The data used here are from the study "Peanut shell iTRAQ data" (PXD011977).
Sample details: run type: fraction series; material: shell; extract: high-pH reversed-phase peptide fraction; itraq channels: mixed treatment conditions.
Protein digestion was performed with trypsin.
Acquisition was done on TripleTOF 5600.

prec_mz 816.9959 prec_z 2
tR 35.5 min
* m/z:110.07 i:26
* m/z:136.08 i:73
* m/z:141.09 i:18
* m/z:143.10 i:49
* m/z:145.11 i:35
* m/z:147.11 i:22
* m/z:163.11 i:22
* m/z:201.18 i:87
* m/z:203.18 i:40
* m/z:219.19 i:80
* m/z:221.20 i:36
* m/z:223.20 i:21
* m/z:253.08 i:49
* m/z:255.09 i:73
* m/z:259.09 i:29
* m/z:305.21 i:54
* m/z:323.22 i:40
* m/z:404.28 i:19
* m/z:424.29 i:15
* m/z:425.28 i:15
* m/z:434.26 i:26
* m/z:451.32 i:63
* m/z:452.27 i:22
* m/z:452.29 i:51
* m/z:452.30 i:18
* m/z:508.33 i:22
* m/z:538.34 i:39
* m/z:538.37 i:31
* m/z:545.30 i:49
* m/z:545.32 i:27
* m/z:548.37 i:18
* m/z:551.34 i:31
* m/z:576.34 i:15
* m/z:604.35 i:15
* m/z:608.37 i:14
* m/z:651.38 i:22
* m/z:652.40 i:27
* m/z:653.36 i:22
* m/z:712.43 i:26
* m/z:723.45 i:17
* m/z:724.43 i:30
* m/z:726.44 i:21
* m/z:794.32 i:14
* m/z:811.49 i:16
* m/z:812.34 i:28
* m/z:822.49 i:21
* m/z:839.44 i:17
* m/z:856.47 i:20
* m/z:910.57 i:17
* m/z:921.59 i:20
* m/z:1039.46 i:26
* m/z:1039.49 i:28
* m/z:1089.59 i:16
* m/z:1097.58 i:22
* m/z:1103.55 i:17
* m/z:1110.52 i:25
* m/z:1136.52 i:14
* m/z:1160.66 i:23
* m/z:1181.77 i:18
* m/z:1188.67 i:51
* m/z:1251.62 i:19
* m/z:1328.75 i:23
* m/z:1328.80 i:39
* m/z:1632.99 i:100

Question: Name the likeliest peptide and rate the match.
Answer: [iTRAQ8plex]-FVTAVVGFGK[iTRAQ8plex] (99%)

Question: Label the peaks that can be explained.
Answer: 1632.99 is precursor, 451.32 is y1, 452.29 is b1, 551.34 is b2, 652.40 is b3, 712.43 is y4, 508.33 is y2, 822.49 is b5, 921.59 is b6, 910.57 is y6, 723.45 is b4, 811.49 is y5, 424.29 is a1

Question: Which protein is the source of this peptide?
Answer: 40S ribosomal protein S30 (A0A0A6ZDX5), residues 44 to 53 (shared; other genes: 1).

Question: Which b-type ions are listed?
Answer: b1, b2, b3, b4, b5 and b6.